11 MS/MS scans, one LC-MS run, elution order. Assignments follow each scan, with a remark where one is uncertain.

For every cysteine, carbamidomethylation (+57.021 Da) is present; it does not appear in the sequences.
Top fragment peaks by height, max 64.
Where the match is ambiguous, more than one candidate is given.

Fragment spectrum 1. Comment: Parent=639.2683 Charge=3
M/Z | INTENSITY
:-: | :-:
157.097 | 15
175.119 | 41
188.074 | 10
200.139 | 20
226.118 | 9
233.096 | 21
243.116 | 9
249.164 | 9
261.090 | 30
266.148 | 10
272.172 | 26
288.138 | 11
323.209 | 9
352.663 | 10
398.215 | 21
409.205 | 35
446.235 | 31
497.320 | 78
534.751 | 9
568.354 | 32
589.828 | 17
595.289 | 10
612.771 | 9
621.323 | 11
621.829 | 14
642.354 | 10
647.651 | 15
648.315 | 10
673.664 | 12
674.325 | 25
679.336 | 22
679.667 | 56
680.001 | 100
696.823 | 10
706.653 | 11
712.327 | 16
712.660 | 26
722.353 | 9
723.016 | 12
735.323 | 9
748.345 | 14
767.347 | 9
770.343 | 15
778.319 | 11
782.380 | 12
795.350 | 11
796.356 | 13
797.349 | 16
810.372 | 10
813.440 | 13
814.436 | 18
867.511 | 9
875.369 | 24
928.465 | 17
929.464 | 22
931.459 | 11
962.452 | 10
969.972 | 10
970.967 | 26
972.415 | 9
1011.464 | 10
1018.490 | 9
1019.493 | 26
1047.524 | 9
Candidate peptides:
#1 LPGPCPGS[+79.9663]PPPCGDPSSR at M+1, highly likely, 90%
Fragment ions: 175.119 -> y1, 446.235 -> y4, 679.336 -> b7, 748.345 -> b8-H3PO4, 778.319 -> y7, 875.369 -> y8, 972.415 -> y9

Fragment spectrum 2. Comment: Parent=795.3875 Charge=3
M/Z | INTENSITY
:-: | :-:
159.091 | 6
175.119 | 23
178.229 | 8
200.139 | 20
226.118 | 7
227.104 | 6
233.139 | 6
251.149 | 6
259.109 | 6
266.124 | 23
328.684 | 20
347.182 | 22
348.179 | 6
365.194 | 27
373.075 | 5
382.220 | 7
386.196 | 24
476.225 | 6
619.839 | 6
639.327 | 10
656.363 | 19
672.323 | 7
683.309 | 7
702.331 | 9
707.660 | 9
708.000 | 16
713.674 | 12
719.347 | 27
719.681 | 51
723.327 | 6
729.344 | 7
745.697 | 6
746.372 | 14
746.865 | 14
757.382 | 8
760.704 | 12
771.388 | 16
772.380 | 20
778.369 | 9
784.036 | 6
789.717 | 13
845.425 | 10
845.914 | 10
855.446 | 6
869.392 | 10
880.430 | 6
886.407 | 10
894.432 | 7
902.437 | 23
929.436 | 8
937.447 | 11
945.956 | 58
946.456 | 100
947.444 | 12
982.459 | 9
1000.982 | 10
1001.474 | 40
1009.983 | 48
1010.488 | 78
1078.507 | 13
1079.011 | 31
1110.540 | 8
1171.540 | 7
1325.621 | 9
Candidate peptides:
#1 NLHQSNFSLSGAQIDDNNPRR at M+1, about even, 40%
#2 NLHQSNFSLSGAQ[+0.9840]IDDNNPRR, less likely, 35%
#3 NLHQ[+0.9840]SNFSLSGAQIDDNNPRR, less likely, 5%
Fragment ions (best match): 175.119 -> y1, 200.139 -> a2, 251.149 -> internal-LH, 266.124 -> internal-HQ, 328.684 -> y5++, 347.182 -> b3-H2O, 365.194 -> b3, 386.196 -> y6++, 476.225 -> b4-NH3, 639.327 -> y5-NH3, 656.363 -> y5, 719.347 -> y19+++, 719.681 -> y19+++ isotope, 771.388 -> y6, 845.425 -> y15++, 869.392 -> y7-NH3, 886.407 -> y7, 902.437 -> y16++, 937.447 -> y17-NH3++, 945.956 -> y17++, 946.456 -> y17++ isotope, 982.459 -> y8-NH3, 1000.982 -> y18-H2O++, 1001.474 -> y18-NH3++, 1009.983 -> y18++, 1010.488 -> y18++ isotope, 1078.507 -> y19++, 1079.011 -> y19++ isotope, 1110.540 -> b10-H2O, 1325.621 -> y12-NH3

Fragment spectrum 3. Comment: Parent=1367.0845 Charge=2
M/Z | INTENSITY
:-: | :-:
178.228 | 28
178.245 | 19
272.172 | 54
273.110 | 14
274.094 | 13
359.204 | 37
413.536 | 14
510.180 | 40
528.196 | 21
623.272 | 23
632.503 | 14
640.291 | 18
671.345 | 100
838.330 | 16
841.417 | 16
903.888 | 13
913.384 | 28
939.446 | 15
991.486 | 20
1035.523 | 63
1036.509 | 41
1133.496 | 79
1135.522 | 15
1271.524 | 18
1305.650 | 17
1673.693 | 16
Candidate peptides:
#1 QAEDTISNASSQLSS[+79.9663]PPTS[+79.9663]PQSSPR at M+1, about even, 60%
#2 QAEDTISNASSQLS[+79.9663]SPPTS[+79.9663]PQSSPR at M+1, less likely, 5%
#3 QAEDTISNASS[+79.9663]QLSSPPTS[+79.9663]PQSSPR at M+1, less likely, 5%
#4 QAEDTISNAS[+79.9663]SQLSSPPTS[+79.9663]PQSSPR at M+1, less likely, 5%
Same sequence; the site is what is uncertain.
Fragment ions (best match): 272.172 -> y2, 359.204 -> y3, 528.196 -> b5-NH3, 640.291 -> b6-H2O, 671.345 -> y6, 841.417 -> y8-H3PO4, 913.384 -> b9-NH3, 1035.523 -> y10-H3PO4, 1133.496 -> y10

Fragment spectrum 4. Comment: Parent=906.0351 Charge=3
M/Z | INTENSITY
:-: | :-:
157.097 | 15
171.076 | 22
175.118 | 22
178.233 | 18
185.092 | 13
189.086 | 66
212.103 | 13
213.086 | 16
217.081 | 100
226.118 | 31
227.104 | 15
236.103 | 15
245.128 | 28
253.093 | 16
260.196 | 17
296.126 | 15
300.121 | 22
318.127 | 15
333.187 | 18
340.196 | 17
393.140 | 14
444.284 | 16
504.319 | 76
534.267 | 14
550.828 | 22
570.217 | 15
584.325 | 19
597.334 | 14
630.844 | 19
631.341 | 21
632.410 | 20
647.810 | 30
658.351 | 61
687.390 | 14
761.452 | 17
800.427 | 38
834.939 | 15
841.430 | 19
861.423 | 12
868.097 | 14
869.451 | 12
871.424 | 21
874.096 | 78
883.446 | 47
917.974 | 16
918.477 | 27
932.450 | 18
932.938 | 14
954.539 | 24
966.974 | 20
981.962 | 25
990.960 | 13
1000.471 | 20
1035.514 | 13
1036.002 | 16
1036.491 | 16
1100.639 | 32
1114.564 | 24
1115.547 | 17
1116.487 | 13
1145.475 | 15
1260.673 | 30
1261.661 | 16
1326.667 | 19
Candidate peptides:
#1 SETS[+79.9663]SNPS[+79.9663]S[+79.9663]PEICPNKEKPFIK, about even, 55%
#2 SETSS[+79.9663]NPS[+79.9663]S[+79.9663]PEICPNKEKPFIK, less likely, 25%
#3 SET[+79.9663]SSNPS[+79.9663]S[+79.9663]PEICPNKEKPFIK, less likely, 10%
#4 SETS[+79.9663]S[+79.9663]NPSS[+79.9663]PEICPNKEKPFIK, less likely, 5%
Same sequence; the site is what is uncertain.
Fragment ions (best match): 189.086 -> a2, 217.081 -> b2, 260.196 -> y2, 300.121 -> b3-H2O, 318.127 -> b3, 340.196 -> internal-PNK, 504.319 -> y4, 550.828 -> y9++, 597.334 -> internal-PNKEK, 630.844 -> y10++, 631.341 -> y10++ isotope, 632.410 -> y5, 687.390 -> y11++, 761.452 -> y6, 800.427 -> y13++, 834.939 -> y14-H3PO4++, 966.974 -> y16-H3PO4++, 1100.639 -> y9, 1116.487 -> y18++, 1260.673 -> y10

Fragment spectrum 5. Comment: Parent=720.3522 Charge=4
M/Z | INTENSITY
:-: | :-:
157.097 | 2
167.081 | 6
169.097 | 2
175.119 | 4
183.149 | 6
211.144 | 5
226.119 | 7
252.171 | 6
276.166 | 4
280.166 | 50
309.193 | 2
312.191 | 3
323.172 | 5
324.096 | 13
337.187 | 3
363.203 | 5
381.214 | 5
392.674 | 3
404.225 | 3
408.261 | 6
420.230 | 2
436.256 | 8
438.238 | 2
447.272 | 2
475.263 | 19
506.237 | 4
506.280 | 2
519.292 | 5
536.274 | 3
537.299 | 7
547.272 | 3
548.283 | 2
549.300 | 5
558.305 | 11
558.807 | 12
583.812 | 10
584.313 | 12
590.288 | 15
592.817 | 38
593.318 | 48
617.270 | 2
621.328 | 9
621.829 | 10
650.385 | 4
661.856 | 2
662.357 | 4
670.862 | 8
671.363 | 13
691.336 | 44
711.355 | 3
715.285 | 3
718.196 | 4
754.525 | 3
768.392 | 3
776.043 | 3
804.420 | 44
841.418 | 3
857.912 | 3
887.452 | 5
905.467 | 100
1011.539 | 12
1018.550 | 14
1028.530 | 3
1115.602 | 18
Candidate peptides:
#1 PNGPVPQYQTTTRVGS[+79.9663]PLTLTDAQTR, more likely than not, 80%
#2 PNGPVPQY[+79.9663]QTTTRVGSPLTLTDAQTR, less likely, 5%
Same sequence; the site is what is uncertain.
Fragment ions (best match): 157.097 -> internal-VG, 175.119 -> y1, 183.149 -> internal-PL-CO, 211.144 -> internal-PL, 226.119 -> internal-PQ, 276.166 -> y2, 312.191 -> internal-PLT, 324.096 -> internal-VGS[+79.9663], 404.225 -> y3, 475.263 -> y4, 549.300 -> y10-H2O++, 558.305 -> y10++, 558.807 -> y10++ isotope, 590.288 -> y5, 592.817 -> y11-H3PO4++, 593.318 -> y11-H3PO4++ isotope, 621.328 -> y12-H3PO4++, 621.829 -> y12-H3PO4++ isotope, 670.862 -> y13-H3PO4++, 671.363 -> y13-H3PO4++ isotope, 691.336 -> y6, 804.420 -> y7, 887.452 -> y8-H2O, 905.467 -> y8, 1018.550 -> y9, 1115.602 -> y10

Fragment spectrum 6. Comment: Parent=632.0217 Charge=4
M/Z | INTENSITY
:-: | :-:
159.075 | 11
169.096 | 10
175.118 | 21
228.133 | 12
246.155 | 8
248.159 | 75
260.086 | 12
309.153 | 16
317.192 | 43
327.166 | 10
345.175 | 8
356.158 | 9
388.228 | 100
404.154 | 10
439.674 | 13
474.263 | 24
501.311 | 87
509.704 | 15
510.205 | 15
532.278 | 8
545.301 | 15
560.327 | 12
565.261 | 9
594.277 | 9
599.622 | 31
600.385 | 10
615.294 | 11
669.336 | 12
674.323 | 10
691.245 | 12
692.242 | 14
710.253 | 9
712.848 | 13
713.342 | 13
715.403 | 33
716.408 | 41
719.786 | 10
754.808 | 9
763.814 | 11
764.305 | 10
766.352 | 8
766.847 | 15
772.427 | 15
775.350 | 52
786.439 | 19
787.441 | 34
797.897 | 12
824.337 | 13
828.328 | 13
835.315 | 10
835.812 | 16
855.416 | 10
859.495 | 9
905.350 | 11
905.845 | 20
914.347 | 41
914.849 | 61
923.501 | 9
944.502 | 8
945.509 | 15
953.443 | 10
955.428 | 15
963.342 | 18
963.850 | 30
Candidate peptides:
#1 SASTES[+79.9663]GFHN[+0.9840]HTDTAEGDVLAAAR, highly likely, 90%
Fragment ions: 159.075 -> b2, 175.118 -> y1, 246.155 -> y2, 317.192 -> y3, 388.228 -> y4, 501.311 -> y5, 600.385 -> y6, 715.403 -> y7, 763.814 -> b15-H3PO4++, 772.427 -> y8, 828.328 -> b16-H3PO4++, 914.347 -> b18-H3PO4++, 914.849 -> b18-H3PO4++ isotope, 963.342 -> b18++, 963.850 -> b18++ isotope

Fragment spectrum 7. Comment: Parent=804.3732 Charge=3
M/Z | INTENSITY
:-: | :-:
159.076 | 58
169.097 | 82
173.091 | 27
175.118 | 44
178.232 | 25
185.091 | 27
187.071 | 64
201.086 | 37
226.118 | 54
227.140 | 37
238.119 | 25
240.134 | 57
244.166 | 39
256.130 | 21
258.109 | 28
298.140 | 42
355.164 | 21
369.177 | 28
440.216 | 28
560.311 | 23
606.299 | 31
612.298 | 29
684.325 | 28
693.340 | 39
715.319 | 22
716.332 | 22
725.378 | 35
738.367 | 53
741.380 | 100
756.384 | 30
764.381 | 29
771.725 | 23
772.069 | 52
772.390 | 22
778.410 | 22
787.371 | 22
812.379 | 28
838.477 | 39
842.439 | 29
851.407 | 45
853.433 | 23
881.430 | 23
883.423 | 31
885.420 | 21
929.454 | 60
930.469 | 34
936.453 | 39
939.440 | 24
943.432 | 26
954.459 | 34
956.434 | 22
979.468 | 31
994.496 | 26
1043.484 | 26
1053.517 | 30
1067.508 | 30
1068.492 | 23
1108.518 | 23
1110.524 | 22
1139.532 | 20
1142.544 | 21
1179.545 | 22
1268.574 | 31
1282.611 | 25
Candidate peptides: none found

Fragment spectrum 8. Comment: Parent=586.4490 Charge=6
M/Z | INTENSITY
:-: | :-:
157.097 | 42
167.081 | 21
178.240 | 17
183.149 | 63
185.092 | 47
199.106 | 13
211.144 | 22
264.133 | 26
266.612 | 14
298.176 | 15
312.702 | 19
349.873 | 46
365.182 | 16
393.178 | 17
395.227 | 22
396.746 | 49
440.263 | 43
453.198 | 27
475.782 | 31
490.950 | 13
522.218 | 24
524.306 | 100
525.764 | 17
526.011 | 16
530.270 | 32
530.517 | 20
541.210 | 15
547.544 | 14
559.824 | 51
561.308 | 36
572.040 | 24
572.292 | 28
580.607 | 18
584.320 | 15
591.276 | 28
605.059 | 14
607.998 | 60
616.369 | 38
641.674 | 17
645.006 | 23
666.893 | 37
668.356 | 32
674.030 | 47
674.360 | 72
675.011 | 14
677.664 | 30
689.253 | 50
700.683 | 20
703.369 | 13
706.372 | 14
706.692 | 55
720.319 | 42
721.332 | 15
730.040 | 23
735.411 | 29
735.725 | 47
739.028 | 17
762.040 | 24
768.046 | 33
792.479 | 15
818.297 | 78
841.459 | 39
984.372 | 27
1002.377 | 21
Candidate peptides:
#1 TPS[+79.9663]PPEEPSPLPS[+79.9663]PTASPN[+0.9840]HTLAPASPAPVRPR, more likely than not, 70%
#2 TPS[+79.9663]PPEEPSPLPSPTAS[+79.9663]PNHTLAPASPAPVRPR at M+1, less likely, 5%
Fragment ions (best match): 157.097 -> internal-PS-CO, 167.081 -> internal-PS-H2O, 183.149 -> internal-PL-CO, 185.092 -> internal-PS, 199.106 -> b2, 211.144 -> internal-PL, 298.176 -> internal-SPL, 312.702 -> y5++, 349.873 -> y10+++, 365.182 -> b4-H3PO4, 395.227 -> internal-PSPL, 396.746 -> y7++, 440.263 -> y8++, 453.198 -> internal-PPEE, 475.782 -> y9++, 524.306 -> y10++, 559.824 -> y11++, 561.308 -> y16+++, 591.276 -> b6-H3PO4, 616.369 -> y12++, 666.893 -> y13++, 689.253 -> b6, 720.319 -> b7-H3PO4, 735.411 -> y14++, 768.046 -> y22+++, 792.479 -> y7, 818.297 -> b7, 841.459 -> y16++, 984.372 -> b9-H2O, 1002.377 -> b9

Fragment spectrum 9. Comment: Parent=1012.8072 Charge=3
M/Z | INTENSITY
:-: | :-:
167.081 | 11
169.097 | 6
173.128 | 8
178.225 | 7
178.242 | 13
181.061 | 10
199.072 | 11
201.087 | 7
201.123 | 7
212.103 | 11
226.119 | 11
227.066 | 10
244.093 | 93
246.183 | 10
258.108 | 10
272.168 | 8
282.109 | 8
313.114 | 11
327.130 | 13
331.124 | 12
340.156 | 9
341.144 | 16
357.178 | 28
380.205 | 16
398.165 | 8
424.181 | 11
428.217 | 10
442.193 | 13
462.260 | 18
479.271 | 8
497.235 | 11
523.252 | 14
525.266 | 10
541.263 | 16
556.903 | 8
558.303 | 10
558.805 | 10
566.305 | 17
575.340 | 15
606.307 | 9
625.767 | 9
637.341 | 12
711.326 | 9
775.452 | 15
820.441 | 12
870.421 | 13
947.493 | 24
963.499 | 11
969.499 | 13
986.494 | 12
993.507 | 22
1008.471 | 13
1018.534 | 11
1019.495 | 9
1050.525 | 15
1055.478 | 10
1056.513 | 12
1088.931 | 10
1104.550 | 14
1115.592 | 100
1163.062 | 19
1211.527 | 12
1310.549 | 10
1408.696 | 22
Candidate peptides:
#1 DQLASVPRGS[+79.9663]PPDCTCVPAGDTVISEVK at M+1, more likely than not, 80%
Fragment ions: 169.097 -> internal-PA, 173.128 -> internal-TV-CO, 201.123 -> internal-TV, 226.119 -> internal-PAG, 227.066 -> b2-NH3, 244.093 -> b2, 246.183 -> y2, 340.156 -> b3-NH3, 341.144 -> internal-PAGD, 357.178 -> b3, 428.217 -> b4, 442.193 -> internal-PAGDT, 462.260 -> y4, 497.235 -> b5-H2O, 541.263 -> internal-PAGDTV, 558.303 -> y11++, 558.805 -> y11++ isotope, 575.340 -> y5, 775.452 -> y7, 947.493 -> y9, 993.507 -> b10-H3PO4, 1018.534 -> y10, 1115.592 -> y11, 1211.527 -> y22++

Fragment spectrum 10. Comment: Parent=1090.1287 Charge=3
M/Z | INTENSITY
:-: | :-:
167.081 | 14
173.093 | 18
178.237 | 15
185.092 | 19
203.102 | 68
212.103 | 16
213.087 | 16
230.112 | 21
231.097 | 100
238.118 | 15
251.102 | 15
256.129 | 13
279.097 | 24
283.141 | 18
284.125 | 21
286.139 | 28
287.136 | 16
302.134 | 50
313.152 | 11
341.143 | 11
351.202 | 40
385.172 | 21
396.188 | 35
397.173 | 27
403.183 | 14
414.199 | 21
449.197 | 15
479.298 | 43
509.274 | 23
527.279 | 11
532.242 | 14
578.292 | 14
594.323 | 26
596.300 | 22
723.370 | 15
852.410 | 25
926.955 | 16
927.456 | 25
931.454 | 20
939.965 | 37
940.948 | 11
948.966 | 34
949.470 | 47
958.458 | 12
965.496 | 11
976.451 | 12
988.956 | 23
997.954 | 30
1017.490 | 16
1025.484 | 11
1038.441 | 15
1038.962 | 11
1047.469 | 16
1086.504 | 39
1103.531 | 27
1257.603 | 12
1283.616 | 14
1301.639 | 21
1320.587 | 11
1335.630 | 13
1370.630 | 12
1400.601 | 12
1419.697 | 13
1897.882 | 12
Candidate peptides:
#1 TEATQGLDYVPSAGTIS[+79.9663]PTS[+79.9663]S[+79.9663]LEEDKGFK, less likely, 10%
#2 TEATQGLDY[+79.9663]VPS[+79.9663]AGTIS[+79.9663]PTSSLEEDKGFK, less likely, 5%
#3 TEATQGLDYVPSAGTIS[+79.9663]PT[+79.9663]SS[+79.9663]LEEDKGFK, less likely, 5%
#4 TEATQGLDYVPS[+79.9663]AGT[+79.9663]IS[+79.9663]PTSSLEEDKGFK, less likely, 5%
Same sequence; the site is what is uncertain.
Fragment ions (best match): 203.102 -> a2, 212.103 -> internal-AGT-H2O, 213.087 -> b2-H2O, 230.112 -> internal-AGT, 231.097 -> b2, 238.118 -> internal-PSA-H2O, 256.129 -> internal-PSA, 284.125 -> b3-H2O, 286.139 -> internal-GLD, 287.136 -> internal-TQG, 302.134 -> b3, 313.152 -> internal-PSAG, 351.202 -> y3, 385.172 -> b4-H2O, 403.183 -> b4, 414.199 -> internal-QGLD, 479.298 -> y4, 527.279 -> internal-PSAGTI, 594.323 -> y5, 723.370 -> y6, 852.410 -> y7, 965.496 -> y8, 1320.587 -> y24-H3PO4++

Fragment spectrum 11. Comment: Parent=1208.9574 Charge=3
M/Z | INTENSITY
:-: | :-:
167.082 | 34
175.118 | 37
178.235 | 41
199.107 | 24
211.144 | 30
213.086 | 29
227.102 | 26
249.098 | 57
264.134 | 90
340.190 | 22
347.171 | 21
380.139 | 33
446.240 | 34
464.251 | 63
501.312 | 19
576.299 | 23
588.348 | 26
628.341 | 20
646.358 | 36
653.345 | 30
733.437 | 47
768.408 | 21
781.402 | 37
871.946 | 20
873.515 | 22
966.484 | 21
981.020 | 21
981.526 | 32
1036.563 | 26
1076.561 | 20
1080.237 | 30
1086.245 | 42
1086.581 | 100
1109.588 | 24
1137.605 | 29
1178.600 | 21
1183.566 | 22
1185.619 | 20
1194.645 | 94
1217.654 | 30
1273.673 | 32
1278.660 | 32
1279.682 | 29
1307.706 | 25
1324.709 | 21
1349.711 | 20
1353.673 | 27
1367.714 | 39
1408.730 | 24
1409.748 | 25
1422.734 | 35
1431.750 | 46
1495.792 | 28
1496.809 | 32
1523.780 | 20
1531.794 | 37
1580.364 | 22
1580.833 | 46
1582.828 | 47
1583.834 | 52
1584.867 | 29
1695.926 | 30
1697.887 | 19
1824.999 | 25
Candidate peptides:
#1 VTSPPTVQS[+79.9663]TISSSPIHQ[+0.9840]LSSTIGTYATLSPTKR at M+1, about even, 50%
#2 VTSPPTVQSTISSS[+79.9663]PIHQLSSTIGTYATLSPTKR at M+2, less likely, 10%
#3 VTS[+79.9663]PPTVQSTISSSPIHQLSSTIGTYATLSPTKR at M+2, less likely, 5%
#4 VTSPPTVQSTISS[+79.9663]SPIHQLSSTIGTYATLSPTKR at M+2, less likely, 5%
Fragment ions (best match): 175.118 -> y1, 464.251 -> b5-H2O, 501.312 -> y4, 588.348 -> y5, 873.515 -> y8, 981.526 -> y18++, 1036.563 -> y9, 1086.581 -> y20++, 1137.605 -> y10, 1194.645 -> y11, 1273.673 -> y24++, 1307.706 -> y12, 1422.734 -> y27-H3PO4++, 1495.792 -> y14, 1582.828 -> y15, 1583.834 -> y15 isotope, 1695.926 -> y16, 1824.999 -> y17

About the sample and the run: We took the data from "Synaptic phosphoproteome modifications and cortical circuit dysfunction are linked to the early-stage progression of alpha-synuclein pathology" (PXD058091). Source organism: Mus musculus. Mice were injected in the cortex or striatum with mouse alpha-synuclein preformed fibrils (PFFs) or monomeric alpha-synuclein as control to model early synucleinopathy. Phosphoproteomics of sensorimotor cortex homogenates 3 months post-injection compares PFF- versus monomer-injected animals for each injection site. Recorded for this sample: strain: C57; material: sensorimotor cortex homogenate; treatment: alpha-synuclein preformed fibrils; time: 3 months post-injection; extract: phosphopeptide enrichment (PolyMAC). The peptides result from digestion with trypsin. Setup: Orbitrap Fusion Lumos, HCD.